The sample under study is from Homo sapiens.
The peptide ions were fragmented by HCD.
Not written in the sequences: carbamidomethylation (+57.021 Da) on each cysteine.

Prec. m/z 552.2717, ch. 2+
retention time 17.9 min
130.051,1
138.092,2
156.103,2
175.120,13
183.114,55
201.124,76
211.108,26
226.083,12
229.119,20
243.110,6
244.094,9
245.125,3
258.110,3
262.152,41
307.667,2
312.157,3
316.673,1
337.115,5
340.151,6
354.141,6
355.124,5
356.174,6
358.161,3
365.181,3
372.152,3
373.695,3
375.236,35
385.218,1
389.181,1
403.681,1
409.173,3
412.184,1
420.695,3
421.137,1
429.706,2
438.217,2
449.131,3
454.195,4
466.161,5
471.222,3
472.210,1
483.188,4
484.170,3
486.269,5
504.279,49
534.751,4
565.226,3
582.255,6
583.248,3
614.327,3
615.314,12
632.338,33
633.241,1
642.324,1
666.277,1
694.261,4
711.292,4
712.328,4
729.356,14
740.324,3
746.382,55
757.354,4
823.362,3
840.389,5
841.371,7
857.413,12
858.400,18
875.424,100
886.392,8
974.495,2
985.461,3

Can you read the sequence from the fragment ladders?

The precursor's neutral mass is 1102.529 Da, given m/z 552.2717 and charge 2+.

Beginning at water plus a proton (19.018), read the y ions from the C-terminus:
y1 175.120: +156.102 = R
y2 262.152: +87.032 = S
y3 375.236: +113.084 = L/I
y4 504.279: +129.043 = E
y5 632.338: +128.059 = Q
y6 746.382: +114.044 = N
y7 875.424: +129.042 = E
y8 974.495: +99.071 = V
The whole peptide (MH+) lies 129.04 above the last y ion, matching perhaps E

b series | from N-terminus | start H+ (1.007):
b2 229.119: +228.112 = a gap that could be D + L/I, or E + V, or M + P
b3 358.161: +129.042 = E
b4 472.210: +114.049 = N

Sequence with mass gaps: <129.04>VENQELSR. Any L could be I.

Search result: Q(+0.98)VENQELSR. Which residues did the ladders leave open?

Q(+0.98) accounts for the 129.04 gap (calc. 129.043).
The whole peptide comes to 1102.525 Da, against 1102.529 measured.

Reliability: confident, 99%
Peaks accounted for:
* 875.424 = y7
* 201.124 = a2
* 746.382 = y6
* 504.279 = y4
* 262.152 = y2
* 375.236 = y3
* 632.338 = y5
* 211.108 = b2-H2O
* 229.119 = b2
* 858.400 = y7-NH3
* 729.356 = y6-NH3
* 175.120 = y1
* 857.413 = y7-H2O
* 615.314 = y5-NH3
* 226.083 = internal-EN-H2O
* 244.094 = internal-EN
* 582.255 = b5-H2O
* 243.110 = internal-NQ
* 354.141 = internal-ENQ-H2O
* 340.151 = b3-H2O
* 486.269 = y4-H2O
* 711.292 = b6-H2O
* 454.195 = b4-H2O
* 614.327 = y5-H2O
* 365.181 = y6-NH3(2+)
* 373.695 = y6(2+)
* 372.152 = internal-ENQ
* 245.125 = y2-NH3
* 471.222 = internal-VENQ
* 358.161 = b3
* 258.110 = internal-QE
* 307.667 = y5-H2O(2+)
* 429.706 = y7-NH3(2+)
* 438.217 = y7(2+)
* 974.495 = y8
* 472.210 = b4
* 316.673 = y5(2+)